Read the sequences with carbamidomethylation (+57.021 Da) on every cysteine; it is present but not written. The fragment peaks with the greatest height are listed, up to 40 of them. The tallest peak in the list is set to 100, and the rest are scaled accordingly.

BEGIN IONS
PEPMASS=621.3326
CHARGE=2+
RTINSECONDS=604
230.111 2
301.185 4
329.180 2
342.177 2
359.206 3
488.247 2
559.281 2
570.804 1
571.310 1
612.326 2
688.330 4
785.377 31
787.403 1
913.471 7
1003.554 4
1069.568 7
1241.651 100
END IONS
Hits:
1. TAGVKPEAESPR - 0.99
Elemental formula: C52H88N16O19
Precursor mass error: +7.6 ppm
Cleavages seen: 9 of 11
Measured neutral mass: 1240.651 Da
Stretches of unproven order: S10-R12
Annotated peaks: y3 at 359.206; y4 at 488.247; y5 at 559.281; y6 at 688.330; y7 at 785.377; y8 at 913.471; y10 at 1069.568; y11²⁺ at 570.804; b3 at 230.111; b4 at 329.180; y3-NH3 at 342.177; a4 at 301.185; parent-H2O²⁺ at 612.326; parent at 1241.651; y11²⁺ iso1 at 571.310

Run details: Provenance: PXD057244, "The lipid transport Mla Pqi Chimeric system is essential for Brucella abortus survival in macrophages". The specimen is from Brucella abortus. Sample conditions: material: cell lysate; extract: Strep-tag affinity pull-down of MpcA (MagStrep XT beads). enzyme=trypsin. Spectra were acquired on timsTOF Pro.